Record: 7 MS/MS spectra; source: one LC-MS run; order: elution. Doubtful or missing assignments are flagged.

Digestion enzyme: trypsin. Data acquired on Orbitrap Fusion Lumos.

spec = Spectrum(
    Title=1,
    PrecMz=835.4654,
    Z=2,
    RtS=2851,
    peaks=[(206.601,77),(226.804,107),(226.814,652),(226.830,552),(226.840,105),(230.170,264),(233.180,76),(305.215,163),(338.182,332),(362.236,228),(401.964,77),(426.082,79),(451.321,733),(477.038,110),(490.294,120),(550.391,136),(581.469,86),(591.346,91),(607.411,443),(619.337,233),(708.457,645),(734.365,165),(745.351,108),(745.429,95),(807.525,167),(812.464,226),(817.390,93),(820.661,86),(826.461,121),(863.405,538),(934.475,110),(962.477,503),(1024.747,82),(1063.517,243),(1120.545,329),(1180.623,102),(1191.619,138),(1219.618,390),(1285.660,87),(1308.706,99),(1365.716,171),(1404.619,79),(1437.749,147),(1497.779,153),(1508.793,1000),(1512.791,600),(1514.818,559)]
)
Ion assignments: tag ion at 305.215, b1 at 362.236, y1 at 451.321, b2 at 490.294, y2 at 550.391, a3 at 591.346, y3 at 607.411, b3 at 619.337, y4 at 708.457, b4 at 734.365, y5 at 807.525, prec-H2O(2+) at 826.461, b5 at 863.405, a6 at 934.475, b6 at 962.477, b7 at 1063.517, b8 at 1120.545, a9 at 1191.619, b9 at 1219.618, y9 at 1308.706
Rank 1: [+304.2071]-GQES[+27.9949]EVTGVK[+304.2071]
ID confidence: 90%
Precursor mass error: -1.0 ppm
Share of listed intensity explained: 48%
Bonds covered: 9 of 9

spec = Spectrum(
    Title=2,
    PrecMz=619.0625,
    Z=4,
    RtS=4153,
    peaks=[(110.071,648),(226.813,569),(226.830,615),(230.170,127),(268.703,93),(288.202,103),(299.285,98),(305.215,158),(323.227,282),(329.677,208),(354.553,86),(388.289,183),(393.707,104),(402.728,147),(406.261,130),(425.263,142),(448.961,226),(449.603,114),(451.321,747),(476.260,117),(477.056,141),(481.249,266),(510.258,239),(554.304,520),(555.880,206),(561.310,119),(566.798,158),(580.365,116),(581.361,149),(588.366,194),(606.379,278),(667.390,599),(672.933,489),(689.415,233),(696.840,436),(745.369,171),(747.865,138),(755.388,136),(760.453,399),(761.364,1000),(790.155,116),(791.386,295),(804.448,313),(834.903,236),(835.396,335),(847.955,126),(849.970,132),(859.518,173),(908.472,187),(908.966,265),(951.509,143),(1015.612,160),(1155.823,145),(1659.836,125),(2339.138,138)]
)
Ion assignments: H immonium at 110.071, y2 at 288.202, tag ion at 305.215, y6(2+) at 402.728, a1 at 406.261, y3 at 425.263, y7(2+) at 476.260, b6(2+) at 510.258, y4 at 554.304, b7(2+) at 566.798, y5 at 667.390, b9(2+) at 696.840, b10(2+) at 761.364, y6 at 804.448, b11(2+) at 834.903, y7 at 951.509
Rank 1: [+304.2071]-EDRANELMEEFHIEHLR via the M+1 peak
ID confidence: 99%
Share of listed intensity explained: 37%
Bonds covered: 9 of 16

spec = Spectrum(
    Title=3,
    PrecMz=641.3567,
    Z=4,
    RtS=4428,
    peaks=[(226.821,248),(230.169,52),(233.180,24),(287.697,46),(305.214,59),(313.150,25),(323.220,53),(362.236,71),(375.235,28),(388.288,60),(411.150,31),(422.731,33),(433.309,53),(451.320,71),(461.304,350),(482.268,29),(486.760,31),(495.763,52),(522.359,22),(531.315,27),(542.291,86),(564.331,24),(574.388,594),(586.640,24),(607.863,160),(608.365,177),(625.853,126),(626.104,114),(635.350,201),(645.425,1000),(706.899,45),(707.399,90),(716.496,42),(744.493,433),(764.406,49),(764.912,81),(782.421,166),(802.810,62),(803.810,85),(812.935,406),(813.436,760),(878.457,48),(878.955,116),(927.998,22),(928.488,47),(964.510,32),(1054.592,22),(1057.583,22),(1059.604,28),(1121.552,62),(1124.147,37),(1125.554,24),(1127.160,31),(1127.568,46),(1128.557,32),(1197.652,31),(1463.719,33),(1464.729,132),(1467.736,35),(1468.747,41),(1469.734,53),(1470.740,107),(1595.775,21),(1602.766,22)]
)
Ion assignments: tag ion at 305.214, b1 at 362.236, y3 at 375.235, a2 at 433.309, b2 at 461.304, b3 at 574.388, y7(2+) at 607.863, y7(2+) M+1 at 608.365, y5 at 635.350, b4 at 645.425, a5 at 716.496, b5 at 744.493, y6-H2O at 764.406, y6 at 782.421
Rank 1: [+304.2071]-GVLAVMPEMDK[+304.2071]FPYTVR via the M+1 peak
ID confidence: 99%
Share of listed intensity explained: 47%
Bonds covered: 9 of 16

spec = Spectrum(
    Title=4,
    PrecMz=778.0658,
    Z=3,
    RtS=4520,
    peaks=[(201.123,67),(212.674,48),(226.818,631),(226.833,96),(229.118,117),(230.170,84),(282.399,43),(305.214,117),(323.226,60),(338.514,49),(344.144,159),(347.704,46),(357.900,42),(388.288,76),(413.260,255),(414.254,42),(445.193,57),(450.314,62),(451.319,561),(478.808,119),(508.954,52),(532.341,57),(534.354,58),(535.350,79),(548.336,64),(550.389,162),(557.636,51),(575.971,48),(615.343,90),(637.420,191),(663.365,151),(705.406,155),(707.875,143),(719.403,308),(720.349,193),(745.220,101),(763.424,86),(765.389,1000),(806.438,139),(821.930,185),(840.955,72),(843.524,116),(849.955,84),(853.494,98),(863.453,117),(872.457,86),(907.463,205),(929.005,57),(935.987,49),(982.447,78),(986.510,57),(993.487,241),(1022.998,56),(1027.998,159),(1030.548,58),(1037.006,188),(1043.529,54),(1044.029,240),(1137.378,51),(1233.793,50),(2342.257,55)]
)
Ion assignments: no assignments
Rank 1: not identified

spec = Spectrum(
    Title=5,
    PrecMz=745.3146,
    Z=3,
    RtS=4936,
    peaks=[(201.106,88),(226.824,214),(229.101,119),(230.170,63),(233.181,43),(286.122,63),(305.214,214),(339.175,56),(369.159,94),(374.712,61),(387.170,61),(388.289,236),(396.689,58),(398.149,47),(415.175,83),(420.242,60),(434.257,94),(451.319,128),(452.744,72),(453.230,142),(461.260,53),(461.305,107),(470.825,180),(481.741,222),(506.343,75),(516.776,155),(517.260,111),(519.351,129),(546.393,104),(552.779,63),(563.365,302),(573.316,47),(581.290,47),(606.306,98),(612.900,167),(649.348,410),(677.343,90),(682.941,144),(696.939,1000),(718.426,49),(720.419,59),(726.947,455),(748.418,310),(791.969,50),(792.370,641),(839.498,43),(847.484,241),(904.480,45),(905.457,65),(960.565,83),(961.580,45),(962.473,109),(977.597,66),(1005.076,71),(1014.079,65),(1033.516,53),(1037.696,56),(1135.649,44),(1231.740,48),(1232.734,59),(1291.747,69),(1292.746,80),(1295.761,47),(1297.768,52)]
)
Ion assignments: tag ion at 305.214, b1 at 420.242, b2-H2O at 517.260, b3 at 606.306, a4 at 649.348, b4 at 677.343, b5 at 792.370, b6 at 905.457, b7 at 962.473, b8 at 1033.516
Rank 1: [+304.2071]-N[+0.9840]DAADLGAAGGMGGMGGMGGMM
ID confidence: 90%
Precursor mass error: -2.1 ppm
Share of listed intensity explained: 22%
Bonds covered: 7 of 21

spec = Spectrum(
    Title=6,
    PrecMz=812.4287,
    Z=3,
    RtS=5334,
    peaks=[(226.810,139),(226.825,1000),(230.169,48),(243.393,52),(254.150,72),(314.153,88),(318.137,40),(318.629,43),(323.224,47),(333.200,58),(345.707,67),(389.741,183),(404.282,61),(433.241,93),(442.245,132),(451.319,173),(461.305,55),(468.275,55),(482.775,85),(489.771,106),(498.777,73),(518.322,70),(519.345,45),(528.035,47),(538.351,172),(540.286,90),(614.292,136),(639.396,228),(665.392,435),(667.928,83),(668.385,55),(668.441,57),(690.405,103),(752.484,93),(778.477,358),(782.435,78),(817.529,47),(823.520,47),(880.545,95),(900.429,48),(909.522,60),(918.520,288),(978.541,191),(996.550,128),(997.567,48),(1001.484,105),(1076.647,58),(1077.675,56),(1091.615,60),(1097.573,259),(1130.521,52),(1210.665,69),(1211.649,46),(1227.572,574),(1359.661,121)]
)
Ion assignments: b2 at 461.305, b3 at 518.322, y10(2+) at 614.292, b4 at 665.392, b5 at 778.477, y7 at 900.429, b6 at 909.522, b7-H2O at 978.541, b7 at 996.550, y8 at 1001.484, b8-H2O at 1091.615, y9 at 1130.521, y10 at 1227.572
Rank 1: [+304.2071]-GVGFLMSLVPETSQHQ[+0.9840]LMR
ID confidence: 55%
Competing matches: [+304.2071]-GVGFLMSLVPETSQ[+0.9840]HQLMR - 40%

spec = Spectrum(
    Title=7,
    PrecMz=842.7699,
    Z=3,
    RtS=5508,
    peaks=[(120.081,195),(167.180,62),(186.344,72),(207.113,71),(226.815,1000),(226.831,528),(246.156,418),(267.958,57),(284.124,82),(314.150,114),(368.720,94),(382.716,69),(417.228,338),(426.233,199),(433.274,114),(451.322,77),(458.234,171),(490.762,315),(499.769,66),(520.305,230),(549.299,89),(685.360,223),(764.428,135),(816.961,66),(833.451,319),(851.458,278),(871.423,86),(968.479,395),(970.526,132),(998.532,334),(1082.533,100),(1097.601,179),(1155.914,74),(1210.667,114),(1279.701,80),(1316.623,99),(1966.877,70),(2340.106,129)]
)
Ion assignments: F immonium at 120.081, y2 at 246.156, int PAD at 284.124, b1 at 433.274, y4 at 458.234, b2 at 520.305, y6 at 685.360, b4 at 764.428, b5-H2O at 833.451, b5 at 851.458, y8 at 871.423, y9 at 968.479, a6 at 970.526, b6 at 998.532, y10 at 1082.533, b7 at 1097.601, b8 at 1210.667, b9-H2O at 1279.701, y12 at 1316.623
Rank 1: [+304.2071]-QSPFSFVLSFNPADVQPN[+0.9840]AR
ID confidence: 99%
Precursor mass error: +0.1 ppm
Share of listed intensity explained: 51%
Bonds covered: 13 of 19